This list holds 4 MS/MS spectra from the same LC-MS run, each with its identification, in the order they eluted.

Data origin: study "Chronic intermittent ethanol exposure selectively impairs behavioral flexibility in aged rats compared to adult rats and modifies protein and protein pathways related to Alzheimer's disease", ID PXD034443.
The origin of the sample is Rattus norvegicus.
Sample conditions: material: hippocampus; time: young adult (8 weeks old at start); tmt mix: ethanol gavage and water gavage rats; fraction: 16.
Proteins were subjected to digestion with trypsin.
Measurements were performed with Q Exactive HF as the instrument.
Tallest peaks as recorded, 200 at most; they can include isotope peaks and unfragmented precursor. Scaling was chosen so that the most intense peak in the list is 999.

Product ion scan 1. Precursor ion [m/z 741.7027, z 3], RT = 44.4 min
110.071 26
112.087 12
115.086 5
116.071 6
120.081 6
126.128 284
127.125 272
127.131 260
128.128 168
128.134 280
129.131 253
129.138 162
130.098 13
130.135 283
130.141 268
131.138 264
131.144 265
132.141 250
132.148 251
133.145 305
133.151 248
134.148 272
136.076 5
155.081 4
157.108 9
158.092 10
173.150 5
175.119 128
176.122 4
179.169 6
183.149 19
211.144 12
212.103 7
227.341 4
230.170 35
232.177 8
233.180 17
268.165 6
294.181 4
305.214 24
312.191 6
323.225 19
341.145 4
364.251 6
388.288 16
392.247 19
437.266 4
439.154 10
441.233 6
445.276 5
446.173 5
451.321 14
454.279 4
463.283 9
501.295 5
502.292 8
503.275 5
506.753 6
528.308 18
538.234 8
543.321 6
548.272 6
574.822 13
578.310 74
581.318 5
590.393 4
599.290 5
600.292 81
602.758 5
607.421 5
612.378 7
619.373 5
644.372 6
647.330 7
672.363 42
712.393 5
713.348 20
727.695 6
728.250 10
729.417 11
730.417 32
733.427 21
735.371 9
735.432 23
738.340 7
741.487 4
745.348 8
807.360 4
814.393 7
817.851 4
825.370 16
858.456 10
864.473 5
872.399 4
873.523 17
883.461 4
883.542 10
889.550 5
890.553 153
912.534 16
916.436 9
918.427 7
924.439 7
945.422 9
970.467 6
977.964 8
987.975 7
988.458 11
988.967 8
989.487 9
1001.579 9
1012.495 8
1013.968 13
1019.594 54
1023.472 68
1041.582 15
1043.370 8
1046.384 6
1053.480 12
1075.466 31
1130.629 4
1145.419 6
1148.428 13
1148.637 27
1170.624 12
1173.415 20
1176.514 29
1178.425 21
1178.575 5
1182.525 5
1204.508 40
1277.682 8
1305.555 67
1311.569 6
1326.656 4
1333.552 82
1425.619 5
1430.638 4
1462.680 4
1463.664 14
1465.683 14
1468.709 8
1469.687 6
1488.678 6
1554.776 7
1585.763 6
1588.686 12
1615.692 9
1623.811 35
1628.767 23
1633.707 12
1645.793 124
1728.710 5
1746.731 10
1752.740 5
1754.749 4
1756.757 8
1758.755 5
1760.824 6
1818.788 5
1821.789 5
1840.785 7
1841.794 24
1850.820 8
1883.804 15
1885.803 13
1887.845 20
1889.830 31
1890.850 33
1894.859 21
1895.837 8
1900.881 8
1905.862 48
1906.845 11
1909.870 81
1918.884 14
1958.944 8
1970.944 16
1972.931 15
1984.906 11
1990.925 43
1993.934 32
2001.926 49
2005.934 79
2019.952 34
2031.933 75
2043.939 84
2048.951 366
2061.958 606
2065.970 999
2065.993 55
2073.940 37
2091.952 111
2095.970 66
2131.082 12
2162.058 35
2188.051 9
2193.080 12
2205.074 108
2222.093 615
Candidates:
1) (+304.21)-SADC(+57.02)SVEEEPWK(+304.21)R + a sodium ion in place of a proton (+21.982 Da) (site open)	90%
Observed mass: 2222.086 Da
Assignments: {"133.15": "reporter ion", "126.13": "reporter ion", "130.14": "reporter ion", "128.13": "reporter ion", "127.13": "reporter ion", "134.15": "reporter ion", "130.14": "reporter ion", "131.14": "reporter ion", "131.14": "reporter ion", "127.13": "reporter ion", "129.13": "reporter ion", "132.15": "reporter ion", "132.14": "reporter ion", "133.15": "reporter ion", "128.13": "reporter ion", "129.14": "reporter ion", "890.55": "y4", "175.12": "y1", "1645.79": "y10", "1333.55": "b9", "578.31": "b3", "1305.56": "a9", "1019.59": "y5", "1204.51": "b8", "1075.47": "b7", "1176.51": "a8", "1148.64": "y6", "305.21": "cleaved tag", "1628.77": "y10-NH3", "392.25": "b1", "873.52": "y4-NH3", "825.37": "b5", "574.82": "y6 2+", "112.09": "imm. R-NH3", "158.09": "y1-NH3", "1001.58": "y5-H2O", "463.28": "b2", "157.11": "y1-H2O", "916.44": "y12 2+", "814.39": "y10-H2O 2+", "924.44": "b6", "738.34": "b4", "1760.82": "y11", "364.25": "a1", "445.28": "b2-H2O", "607.42": "y2", "501.30": "y5-H2O 2+", "590.39": "y2-NH3", "872.40": "y11-NH3 2+", "176.12": "y1 iso1", "807.36": "b5-H2O", "1130.63": "y6-H2O", "437.27": "y4-NH3 2+"}

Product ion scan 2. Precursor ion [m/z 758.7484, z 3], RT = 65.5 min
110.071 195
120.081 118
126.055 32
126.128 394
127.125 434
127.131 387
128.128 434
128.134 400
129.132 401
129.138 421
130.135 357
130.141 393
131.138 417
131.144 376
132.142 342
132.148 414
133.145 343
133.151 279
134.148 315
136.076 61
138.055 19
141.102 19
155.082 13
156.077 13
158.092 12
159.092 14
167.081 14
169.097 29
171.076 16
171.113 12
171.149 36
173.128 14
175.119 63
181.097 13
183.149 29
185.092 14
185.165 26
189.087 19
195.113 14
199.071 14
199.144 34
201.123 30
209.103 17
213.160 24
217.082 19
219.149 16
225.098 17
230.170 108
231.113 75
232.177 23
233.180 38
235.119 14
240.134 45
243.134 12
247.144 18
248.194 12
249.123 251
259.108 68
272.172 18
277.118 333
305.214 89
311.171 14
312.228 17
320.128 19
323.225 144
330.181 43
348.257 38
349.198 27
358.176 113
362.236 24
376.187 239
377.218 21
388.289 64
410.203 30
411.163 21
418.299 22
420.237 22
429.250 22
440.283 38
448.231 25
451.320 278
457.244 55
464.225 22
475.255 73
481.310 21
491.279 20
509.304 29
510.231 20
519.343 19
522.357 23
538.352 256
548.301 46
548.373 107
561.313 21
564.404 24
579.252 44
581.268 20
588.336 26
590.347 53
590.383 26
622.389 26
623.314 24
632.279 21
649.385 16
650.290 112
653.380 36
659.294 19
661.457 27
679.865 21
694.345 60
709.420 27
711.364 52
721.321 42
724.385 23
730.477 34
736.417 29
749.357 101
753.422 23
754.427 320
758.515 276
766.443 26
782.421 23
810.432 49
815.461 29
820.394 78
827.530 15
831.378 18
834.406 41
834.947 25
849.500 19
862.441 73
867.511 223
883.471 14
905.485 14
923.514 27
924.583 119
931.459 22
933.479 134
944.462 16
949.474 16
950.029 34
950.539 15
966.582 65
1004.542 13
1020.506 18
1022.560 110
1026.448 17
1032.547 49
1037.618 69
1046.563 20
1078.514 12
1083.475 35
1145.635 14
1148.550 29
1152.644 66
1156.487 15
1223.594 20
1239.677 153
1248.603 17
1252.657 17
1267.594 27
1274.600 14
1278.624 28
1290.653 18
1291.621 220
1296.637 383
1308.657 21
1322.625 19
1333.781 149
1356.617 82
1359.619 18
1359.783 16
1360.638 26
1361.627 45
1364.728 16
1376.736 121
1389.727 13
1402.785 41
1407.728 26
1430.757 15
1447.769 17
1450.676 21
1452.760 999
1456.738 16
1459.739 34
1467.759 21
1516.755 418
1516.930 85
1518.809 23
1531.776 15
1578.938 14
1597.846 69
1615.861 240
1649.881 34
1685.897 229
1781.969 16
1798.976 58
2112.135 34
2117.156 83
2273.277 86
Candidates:
1) EFVVIAPAAHSDAVLSESK(+304.21)	99%
Calculated monoisotopic mass: 2273.2228 Da
Bond coverage: 16 of 18
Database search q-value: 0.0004
Observed mass: 2273.223 Da
Assignments: {"128.13": "reporter ion", "127.13": "reporter ion", "129.14": "reporter ion", "131.14": "reporter ion", "132.15": "reporter ion", "129.13": "reporter ion", "128.13": "reporter ion", "126.13": "reporter ion", "130.14": "reporter ion", "127.13": "reporter ion", "131.14": "reporter ion", "130.14": "reporter ion", "133.15": "reporter ion", "132.14": "reporter ion", "277.12": "b2", "754.43": "y4", "134.15": "reporter ion", "133.15": "reporter ion", "451.32": "y1", "538.35": "y2", "249.12": "a2", "1615.86": "y13", "376.19": "b3", "867.51": "y5", "110.07": "imm. H", "1239.68": "y9", "1376.74": "y10", "120.08": "imm. F", "358.18": "b3-H2O", "305.21": "cleaved tag", "475.26": "b4", "1597.85": "y13-H2O", "1037.62": "y7", "259.11": "b2-H2O", "1152.64": "y8", "966.58": "y6", "457.24": "b4-H2O", "240.13": "int. APA", "579.25": "int. PAAHSD", "950.03": "y16 2+", "736.42": "y4-H2O", "1407.73": "b14", "588.34": "b5", "834.95": "y14-H2O 2+", "1518.81": "y12", "724.39": "y11 2+", "464.23": "int. PAAHS", "411.16": "int. AHSD", "1308.66": "b13", "679.87": "y10-H2O 2+", "849.50": "y5-H2O", "1290.65": "b13-H2O", "1447.77": "y11", "312.23": "int. VVI", "1781.97": "y15-H2O", "649.39": "y3-H2O", "950.54": "y16 2+ iso1", "1430.76": "y11-NH3", "311.17": "int. APAA", "1389.73": "b14-H2O"}

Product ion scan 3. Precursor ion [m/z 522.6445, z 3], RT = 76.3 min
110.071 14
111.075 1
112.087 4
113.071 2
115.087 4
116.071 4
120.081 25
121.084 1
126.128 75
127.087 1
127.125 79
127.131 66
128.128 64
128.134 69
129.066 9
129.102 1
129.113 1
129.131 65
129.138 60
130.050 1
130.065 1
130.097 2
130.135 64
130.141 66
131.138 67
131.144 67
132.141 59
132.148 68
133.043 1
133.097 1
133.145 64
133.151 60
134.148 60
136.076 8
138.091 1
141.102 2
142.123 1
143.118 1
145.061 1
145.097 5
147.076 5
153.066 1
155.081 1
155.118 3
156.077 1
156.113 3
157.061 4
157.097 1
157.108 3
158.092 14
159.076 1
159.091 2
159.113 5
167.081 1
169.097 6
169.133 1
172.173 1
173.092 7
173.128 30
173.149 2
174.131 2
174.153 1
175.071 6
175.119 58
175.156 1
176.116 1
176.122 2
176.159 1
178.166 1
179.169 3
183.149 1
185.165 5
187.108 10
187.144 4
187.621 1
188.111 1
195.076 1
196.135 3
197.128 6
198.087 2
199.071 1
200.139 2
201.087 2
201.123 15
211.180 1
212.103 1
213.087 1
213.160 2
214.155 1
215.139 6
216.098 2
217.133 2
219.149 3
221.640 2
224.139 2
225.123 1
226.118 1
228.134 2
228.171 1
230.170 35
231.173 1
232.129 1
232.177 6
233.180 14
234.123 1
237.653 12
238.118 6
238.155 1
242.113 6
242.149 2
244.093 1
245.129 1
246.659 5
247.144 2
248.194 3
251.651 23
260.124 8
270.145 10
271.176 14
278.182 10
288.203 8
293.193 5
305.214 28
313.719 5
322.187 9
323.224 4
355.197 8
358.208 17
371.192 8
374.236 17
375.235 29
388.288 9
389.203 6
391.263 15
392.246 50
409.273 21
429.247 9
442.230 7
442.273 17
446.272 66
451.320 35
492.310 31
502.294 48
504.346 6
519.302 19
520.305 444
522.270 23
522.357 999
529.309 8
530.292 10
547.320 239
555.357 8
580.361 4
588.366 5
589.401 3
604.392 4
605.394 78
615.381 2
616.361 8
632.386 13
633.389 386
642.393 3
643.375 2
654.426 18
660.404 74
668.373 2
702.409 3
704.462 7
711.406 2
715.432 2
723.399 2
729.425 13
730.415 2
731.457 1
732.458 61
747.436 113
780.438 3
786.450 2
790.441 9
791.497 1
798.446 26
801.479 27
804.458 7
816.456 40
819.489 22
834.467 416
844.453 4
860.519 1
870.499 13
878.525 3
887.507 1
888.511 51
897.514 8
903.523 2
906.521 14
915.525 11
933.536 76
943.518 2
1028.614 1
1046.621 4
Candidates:
1) (+304.21)-SQIVSSITASLR	99%
Calculated monoisotopic mass: 1564.9109 Da
Bond coverage: 11 of 11
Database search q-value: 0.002
Observed mass: 1564.912 Da
Peptide ends: one end was not made by the enzyme
Assignments: {"520.31": "b2", "834.47": "y8", "633.39": "b3", "547.32": "y5", "747.44": "y7", "127.13": "reporter ion", "605.39": "a3", "933.54": "y9", "126.13": "reporter ion", "660.40": "y6", "128.13": "reporter ion", "132.15": "reporter ion", "131.14": "reporter ion", "131.14": "reporter ion", "127.13": "reporter ion", "130.14": "reporter ion", "446.27": "y4", "129.13": "reporter ion", "130.14": "reporter ion", "128.13": "reporter ion", "133.15": "reporter ion", "732.46": "b4", "129.14": "reporter ion", "134.15": "reporter ion", "133.15": "reporter ion", "132.14": "reporter ion", "175.12": "y1", "888.51": "b6-H2O", "392.25": "b1", "502.29": "b2-H2O", "816.46": "y8-H2O", "492.31": "a2", "173.13": "int. SI-CO", "375.24": "y3", "305.21": "cleaved tag", "801.48": "b5-H2O", "819.49": "b5", "358.21": "y3-NH3", "201.12": "int. SI", "158.09": "y1-NH3", "271.18": "y2-NH3", "906.52": "b6", "729.43": "y7-H2O", "915.53": "y9-H2O", "530.29": "y5-NH3", "187.11": "int. VS", "429.25": "y4-NH3", "288.20": "y2", "616.36": "b3-NH3", "260.12": "int. TAS", "529.31": "y5-H2O", "173.09": "int. TA", "704.46": "a4", "175.07": "int. SS", "242.11": "int. TAS-H2O", "215.14": "int. IT", "169.10": "int. VS-H2O", "389.20": "int. SSIT", "197.13": "int. IT-H2O", "145.10": "int. TA-CO", "185.17": "int. IV-CO", "159.11": "int. VS-CO", "147.08": "int. SS-CO", "157.06": "int. SS-H2O", "1046.62": "y10", "187.14": "int. IT-CO", "112.09": "imm. R-NH3", "642.39": "y6-H2O", "157.11": "y1-H2O", "878.53": "a6", "615.38": "b3-H2O", "643.38": "y6-NH3", "730.42": "y7-NH3", "176.12": "y1 iso1", "242.15": "int. QI", "213.16": "int. IV", "174.13": "int. SI-CO iso1", "715.43": "b4-NH3", "155.08": "int. TA-H2O", "159.08": "int. AS", "791.50": "a5", "1028.61": "y10-H2O", "188.11": "int. VS iso1", "129.11": "imm. R", "214.16": "int. QI-CO"}

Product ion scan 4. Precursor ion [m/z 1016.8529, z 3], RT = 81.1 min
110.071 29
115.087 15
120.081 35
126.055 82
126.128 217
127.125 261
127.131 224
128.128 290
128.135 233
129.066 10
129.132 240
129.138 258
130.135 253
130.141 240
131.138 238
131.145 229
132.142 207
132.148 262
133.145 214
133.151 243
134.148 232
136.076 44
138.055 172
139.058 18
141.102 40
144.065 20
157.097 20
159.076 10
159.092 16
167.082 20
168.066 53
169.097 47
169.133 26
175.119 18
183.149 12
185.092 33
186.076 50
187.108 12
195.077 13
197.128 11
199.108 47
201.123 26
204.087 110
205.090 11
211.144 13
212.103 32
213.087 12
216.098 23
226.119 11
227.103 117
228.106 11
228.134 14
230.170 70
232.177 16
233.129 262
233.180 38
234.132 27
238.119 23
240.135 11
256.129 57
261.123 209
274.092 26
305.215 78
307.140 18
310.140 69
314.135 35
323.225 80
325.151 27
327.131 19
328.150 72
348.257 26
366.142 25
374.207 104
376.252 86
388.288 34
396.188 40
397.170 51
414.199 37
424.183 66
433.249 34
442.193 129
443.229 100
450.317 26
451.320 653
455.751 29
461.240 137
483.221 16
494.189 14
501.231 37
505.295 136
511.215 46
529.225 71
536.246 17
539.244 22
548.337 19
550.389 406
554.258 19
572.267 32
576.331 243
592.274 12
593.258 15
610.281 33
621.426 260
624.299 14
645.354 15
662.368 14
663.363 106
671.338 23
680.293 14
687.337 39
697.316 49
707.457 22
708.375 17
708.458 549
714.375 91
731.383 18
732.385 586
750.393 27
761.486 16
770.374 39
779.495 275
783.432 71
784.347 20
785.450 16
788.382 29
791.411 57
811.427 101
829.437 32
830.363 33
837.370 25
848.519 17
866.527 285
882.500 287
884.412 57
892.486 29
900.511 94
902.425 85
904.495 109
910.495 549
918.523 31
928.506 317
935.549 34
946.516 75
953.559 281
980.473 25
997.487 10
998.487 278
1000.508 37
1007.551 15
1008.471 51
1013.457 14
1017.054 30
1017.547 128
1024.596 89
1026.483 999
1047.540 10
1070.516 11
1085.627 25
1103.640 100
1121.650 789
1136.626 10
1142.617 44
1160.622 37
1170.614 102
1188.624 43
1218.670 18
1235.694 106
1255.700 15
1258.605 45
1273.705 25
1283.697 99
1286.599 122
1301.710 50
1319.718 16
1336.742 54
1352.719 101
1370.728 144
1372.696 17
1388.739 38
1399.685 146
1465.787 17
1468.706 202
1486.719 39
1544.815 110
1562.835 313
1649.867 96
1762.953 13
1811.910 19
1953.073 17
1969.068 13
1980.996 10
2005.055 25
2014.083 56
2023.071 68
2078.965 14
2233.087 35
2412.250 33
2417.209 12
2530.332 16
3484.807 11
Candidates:
1) (+304.21)-AEASS(+79.97)PVPYLSPETNPASSASAVK(+304.21)	98%
Calculated monoisotopic mass: 3047.5350 Da
Bond coverage: 21 of 23
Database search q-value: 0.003
Observed mass: 3047.537 Da
Assignments: {"1026.48": "b7", "1121.65": "y9", "451.32": "y1", "732.39": "b5-H3PO4", "708.46": "y4", "550.39": "y2", "928.51": "b7-H3PO4", "1562.84": "y13", "128.13": "reporter ion", "866.53": "y6", "953.56": "y7", "998.49": "a7", "779.50": "y5", "132.15": "reporter ion", "233.13": "int. PY-CO", "127.13": "reporter ion", "621.43": "y3", "129.14": "reporter ion", "130.14": "reporter ion", "576.33": "b3", "133.15": "reporter ion", "129.13": "reporter ion", "130.14": "reporter ion", "131.14": "reporter ion", "128.14": "reporter ion", "134.15": "reporter ion", "131.15": "reporter ion", "127.13": "reporter ion", "126.13": "reporter ion", "133.15": "reporter ion", "261.12": "int. PY", "132.14": "reporter ion", "1468.71": "b11-H2O", "1399.69": "b10", "461.24": "int. PYLS", "505.30": "b2", "442.19": "int. PETN", "1286.60": "b9", "227.10": "int. PE", "1544.82": "y13-H2O", "1235.69": "y10", "663.36": "b4", "374.21": "int. PYL", "1103.64": "y9-H2O", "1649.87": "y14", "1024.60": "y8", "376.25": "b1", "305.22": "cleaved tag", "328.15": "int. PET", "310.14": "int. PET-H2O", "2023.07": "y17", "256.13": "int. PAS", "1336.74": "y11", "1008.47": "b7-H2O", "1301.71": "b10-H3PO4", "169.10": "int. PA", "199.11": "int. PE-CO", "1258.61": "a9", "136.08": "imm. Y", "1188.62": "b9-H3PO4", "141.10": "int. PA-CO", "687.34": "int. PYLSPE", "1486.72": "b11", "1388.74": "b11-H3PO4", "501.23": "int. PASSAS", "414.20": "int. PASSA", "314.14": "int. SPE", "935.55": "y7-H2O", "610.28": "int. PETNPA", "830.36": "b5", "185.09": "int. SP", "829.44": "b6-H3PO4", "212.10": "int. NP", "234.13": "int. PY-CO iso1", "201.12": "int. LS", "348.26": "a1", "169.13": "int. PV-CO", "2005.06": "y17-H2O", "238.12": "int. PAS-H2O", "216.10": "int. TN", "539.24": "int. PETNP", "167.08": "int. SP-H2O", "157.10": "int. SP-CO", "548.34": "a3", "1218.67": "y10-NH3", "848.52": "y6-H2O", "1465.79": "y12", "761.49": "y5-H2O", "1319.72": "y11-NH3", "645.35": "b4-H2O", "2078.97": "b17-NH3", "1762.95": "y15", "197.13": "int. PV", "228.11": "int. PE iso1", "159.08": "int. AS"}